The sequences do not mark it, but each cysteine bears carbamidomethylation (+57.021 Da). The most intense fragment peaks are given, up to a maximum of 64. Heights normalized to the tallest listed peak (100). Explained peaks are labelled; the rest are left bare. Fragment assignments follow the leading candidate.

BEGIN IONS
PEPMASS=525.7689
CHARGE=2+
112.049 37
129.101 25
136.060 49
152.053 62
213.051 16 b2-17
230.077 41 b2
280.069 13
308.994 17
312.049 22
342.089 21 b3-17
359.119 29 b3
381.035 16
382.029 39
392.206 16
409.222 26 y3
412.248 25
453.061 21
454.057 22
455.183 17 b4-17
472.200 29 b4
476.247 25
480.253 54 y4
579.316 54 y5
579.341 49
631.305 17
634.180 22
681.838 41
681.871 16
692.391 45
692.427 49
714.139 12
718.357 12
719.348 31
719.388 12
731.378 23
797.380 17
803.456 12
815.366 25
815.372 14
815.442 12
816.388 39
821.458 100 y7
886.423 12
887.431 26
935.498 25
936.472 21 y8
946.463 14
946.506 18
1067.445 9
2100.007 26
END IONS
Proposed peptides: {"NDELVAYAR": "99%"}
PTMs: none | Elemental formula: C45H71N13O16 | Theoretical neutral mass: 1049.5142 Da | Mass error: +8.6 ppm | Matched intensity: 30% | Bonds covered: 6 of 8 | Organism: Escherichia coli | Measured neutral mass: 1049.523 Da | Residues whose order the peaks leave open: Y7-R9

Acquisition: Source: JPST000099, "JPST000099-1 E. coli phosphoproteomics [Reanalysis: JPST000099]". Sample organism: Escherichia coli. Sample conditions: extract: phosphopeptide enrichment. Protease: trypsin. Mass spectrometer used: TripleTOF 5600.